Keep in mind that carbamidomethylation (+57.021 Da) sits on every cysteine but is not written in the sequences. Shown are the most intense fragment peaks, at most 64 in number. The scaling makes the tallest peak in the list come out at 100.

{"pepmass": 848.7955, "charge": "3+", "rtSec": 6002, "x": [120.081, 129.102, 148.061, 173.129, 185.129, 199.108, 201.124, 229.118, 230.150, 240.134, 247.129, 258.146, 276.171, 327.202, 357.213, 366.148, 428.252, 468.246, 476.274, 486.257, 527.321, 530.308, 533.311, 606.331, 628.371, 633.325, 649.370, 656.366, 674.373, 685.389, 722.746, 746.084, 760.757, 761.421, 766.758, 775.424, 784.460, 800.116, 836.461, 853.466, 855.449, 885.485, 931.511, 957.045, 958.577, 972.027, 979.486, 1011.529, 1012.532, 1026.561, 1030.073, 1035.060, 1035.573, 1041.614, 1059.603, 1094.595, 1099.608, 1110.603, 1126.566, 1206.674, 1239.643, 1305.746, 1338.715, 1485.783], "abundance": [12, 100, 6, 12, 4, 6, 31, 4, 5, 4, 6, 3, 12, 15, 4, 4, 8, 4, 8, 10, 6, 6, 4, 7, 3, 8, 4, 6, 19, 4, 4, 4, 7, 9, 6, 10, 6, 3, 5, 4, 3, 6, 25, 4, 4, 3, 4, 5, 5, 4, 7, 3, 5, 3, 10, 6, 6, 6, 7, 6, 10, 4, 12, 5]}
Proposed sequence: DIKEFKSMFIVFKGVTPTKTVE (confidence 99%)
Mods: none
Share of listed intensity explained: 59%
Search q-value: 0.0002
Precursor neutral mass: 2543.365 Da
Marked peaks: 120.081 imm(F), 148.061 y1, 199.108 internal-TP, 201.124 a2, 229.118 b2, 230.150 internal-TK, 240.134 internal-KE-18, 247.129 y2, 258.146 internal-KE, 276.171 internal-FK, 327.202 internal-PTK, 357.213 b3, 366.148 internal-SMF, 428.252 internal-TPTK, 468.246 b4-18, 476.274 y4, 486.257 b4, 527.321 internal-PTKTV, 530.308 y10^2, 533.311 internal-KEFK, 633.325 b5, 656.366 y6-18, 674.373 y6, 761.421 b6, 775.424 y7, 885.485 b15^2, 931.511 y9, 979.486 b8, 1030.073 y18^2, 1035.060 b18^2, 1059.603 y10, 1094.595 y19^2, 1126.566 b9, 1206.674 y11, 1239.643 b10, 1305.746 y12, 1338.715 b11, 1485.783 b12

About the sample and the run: Peptides were produced with Asp-N as the protease. The measurements used Orbitrap Exploris 480 as the mass spectrometer and HCD for fragmentation.